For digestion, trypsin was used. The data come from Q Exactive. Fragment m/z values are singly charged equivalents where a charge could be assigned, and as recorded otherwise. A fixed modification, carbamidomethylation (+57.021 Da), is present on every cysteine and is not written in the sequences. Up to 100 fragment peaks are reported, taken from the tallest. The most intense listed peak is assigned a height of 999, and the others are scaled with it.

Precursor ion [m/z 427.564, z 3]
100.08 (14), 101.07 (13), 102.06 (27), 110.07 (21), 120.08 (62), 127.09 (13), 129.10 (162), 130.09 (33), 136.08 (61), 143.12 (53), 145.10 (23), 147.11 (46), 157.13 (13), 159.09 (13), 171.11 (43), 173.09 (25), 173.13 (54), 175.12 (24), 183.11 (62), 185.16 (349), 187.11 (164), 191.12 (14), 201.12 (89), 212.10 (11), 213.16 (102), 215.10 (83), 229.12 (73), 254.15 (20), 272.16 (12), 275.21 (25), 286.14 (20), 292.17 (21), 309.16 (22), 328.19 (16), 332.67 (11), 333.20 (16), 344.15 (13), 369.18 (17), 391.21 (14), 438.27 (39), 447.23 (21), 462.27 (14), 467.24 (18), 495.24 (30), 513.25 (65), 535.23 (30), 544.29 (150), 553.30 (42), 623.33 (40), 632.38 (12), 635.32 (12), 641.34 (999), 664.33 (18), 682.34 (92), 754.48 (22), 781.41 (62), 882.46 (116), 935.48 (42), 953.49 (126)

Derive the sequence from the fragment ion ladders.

The neutral mass of the precursor (m/z 427.564, 3+) is 1279.670 Da.

y series (read from the C-terminus; start 19.018, water plus a proton):
y1 147.11: +128.09 = K
y2 275.21: +128.10 = K
y3 438.27: +163.06 = Y
y4 553.30: +115.03 = D
y5 682.34: +129.04 = E
y6 781.41: +99.07 = V
y7 882.46: +101.05 = T
y8 953.49: +71.03 = A
What is left from the last y ion to MH+: 327.19 = an open gap

The b series is read from the N-terminus and starts from a proton (1.007):
b2 229.12: +228.11 = maybe D + L/I, or E + V, or M + P; order not shown
b3 328.19: +99.07 = V

Reading, N- to C-terminus: [228.11]VATVEDYKK (unresolved stretches are given as masses).

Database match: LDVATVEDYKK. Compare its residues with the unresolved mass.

228.11 Da is LD, whose residues add up to 228.111.
Whole peptide: calculated 1279.666 Da, measured 1279.670.

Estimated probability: 0.99
Assigned peaks:
102.06 imm. E
129.10 y1-H2O
130.09 y1-NH3
136.08 imm. Y
147.11 y1
201.12 a2
229.12 b2
254.15 int(VAT-H2O)
272.16 int(VAT)
275.21 y2
286.14 int(DVA)
328.19 b3
332.67 y5-H2O++
344.15 int(VED)
391.21 y6++
438.27 y3
553.30 y4
664.33 y5-H2O
682.34 y5
781.41 y6
882.46 y7
935.48 y8-H2O
953.49 y8